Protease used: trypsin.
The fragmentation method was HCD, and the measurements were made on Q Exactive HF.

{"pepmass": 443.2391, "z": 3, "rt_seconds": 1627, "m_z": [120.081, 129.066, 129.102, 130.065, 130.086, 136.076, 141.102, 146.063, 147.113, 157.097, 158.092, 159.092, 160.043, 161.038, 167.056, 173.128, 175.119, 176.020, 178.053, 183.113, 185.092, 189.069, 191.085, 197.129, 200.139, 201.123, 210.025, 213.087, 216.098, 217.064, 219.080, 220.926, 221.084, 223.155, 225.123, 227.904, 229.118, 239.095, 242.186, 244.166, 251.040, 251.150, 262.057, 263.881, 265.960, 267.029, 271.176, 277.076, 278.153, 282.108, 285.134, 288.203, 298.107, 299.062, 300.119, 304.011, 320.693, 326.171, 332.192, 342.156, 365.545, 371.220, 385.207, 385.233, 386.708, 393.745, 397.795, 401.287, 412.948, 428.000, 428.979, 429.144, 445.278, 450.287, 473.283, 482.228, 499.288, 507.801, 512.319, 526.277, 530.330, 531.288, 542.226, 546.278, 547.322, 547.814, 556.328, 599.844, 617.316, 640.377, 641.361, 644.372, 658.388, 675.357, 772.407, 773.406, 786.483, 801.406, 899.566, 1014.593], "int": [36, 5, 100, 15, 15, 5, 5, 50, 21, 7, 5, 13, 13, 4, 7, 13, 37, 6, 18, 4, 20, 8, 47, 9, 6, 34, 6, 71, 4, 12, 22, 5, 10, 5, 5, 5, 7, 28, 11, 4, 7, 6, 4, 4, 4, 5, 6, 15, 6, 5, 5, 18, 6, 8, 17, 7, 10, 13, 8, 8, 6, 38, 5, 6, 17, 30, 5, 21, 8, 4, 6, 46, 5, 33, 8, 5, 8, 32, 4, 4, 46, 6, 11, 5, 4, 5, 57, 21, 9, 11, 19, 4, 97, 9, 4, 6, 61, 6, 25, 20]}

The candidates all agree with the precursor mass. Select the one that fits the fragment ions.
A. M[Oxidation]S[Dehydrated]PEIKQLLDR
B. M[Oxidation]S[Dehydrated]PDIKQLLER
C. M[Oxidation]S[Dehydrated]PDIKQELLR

C. For the b and y ions, the match counts are 6 for A, 13 for B and 15 for C.

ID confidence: 90%
Assigned peaks: y1 at 175.119; y2 at 288.203; y3 at 401.287; y4 at 530.330; y5 at 658.388; y6 at 786.483; y6^2 at 393.745; y7 at 899.566; y7^2 at 450.287; y8 at 1014.593; y8^2 at 507.801; y9^2 at 556.328; y9^3 at 371.220; b2 at 217.064; b4 at 429.144; b5 at 542.226; y1-17 at 158.092; y2-17 at 271.176; y4-18 at 512.319; y5-18 at 640.377; y5-17 at 641.361; y5-18^2 at 320.693; y6-17^2 at 385.233; y8-17^2 at 499.288; y9-18^2 at 547.322; y9-17^2 at 547.814; a2 at 189.069; S[Dehydrated]PD internal at 282.108; PDI internal at 326.171